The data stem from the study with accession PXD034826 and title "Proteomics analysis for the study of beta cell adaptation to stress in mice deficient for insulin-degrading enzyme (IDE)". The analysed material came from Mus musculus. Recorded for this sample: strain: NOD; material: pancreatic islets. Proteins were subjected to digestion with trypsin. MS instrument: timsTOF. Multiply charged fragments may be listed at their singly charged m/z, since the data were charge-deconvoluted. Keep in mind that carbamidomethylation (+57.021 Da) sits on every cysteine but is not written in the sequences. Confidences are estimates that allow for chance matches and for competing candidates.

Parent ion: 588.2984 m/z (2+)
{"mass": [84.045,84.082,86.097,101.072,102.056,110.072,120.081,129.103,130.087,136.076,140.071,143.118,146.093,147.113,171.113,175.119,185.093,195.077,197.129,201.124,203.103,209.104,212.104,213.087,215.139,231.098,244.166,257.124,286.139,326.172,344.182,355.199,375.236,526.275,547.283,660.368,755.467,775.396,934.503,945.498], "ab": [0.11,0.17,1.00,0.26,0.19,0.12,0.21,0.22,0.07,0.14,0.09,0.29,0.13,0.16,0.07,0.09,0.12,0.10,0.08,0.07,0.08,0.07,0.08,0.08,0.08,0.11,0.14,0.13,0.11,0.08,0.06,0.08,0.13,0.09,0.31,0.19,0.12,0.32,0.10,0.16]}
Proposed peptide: ETGLDLGDLSR (near certain, 99%)
Molecular formula: C48H82N14O20
Error: -0.6 ppm
Share of listed intensity explained: 53%
Source protein: Protein disulfide-isomerase A2 (Pdia2, D3Z6P0)
Location: 242-252
Organism: Mus musculus
Measured neutral mass: 1174.582 Da
Residues the ladder does not order: E1-T2, G3-L4, G7-D8, L9-S10
Labelled peaks: 86.10: immonium L/I, 775.40: y_7, 547.28: y_5, 143.12: int GL-CO, 102.06: a_1, 660.37: y_6, 945.50: y_9, 375.24: y_3, 84.05: immonium E-H2O, 231.10: b_2, 286.14: int GLD, 175.12: y_1, 203.10: a_2, 213.09: b_2-H2O, 201.12: int LS, 171.11: int GL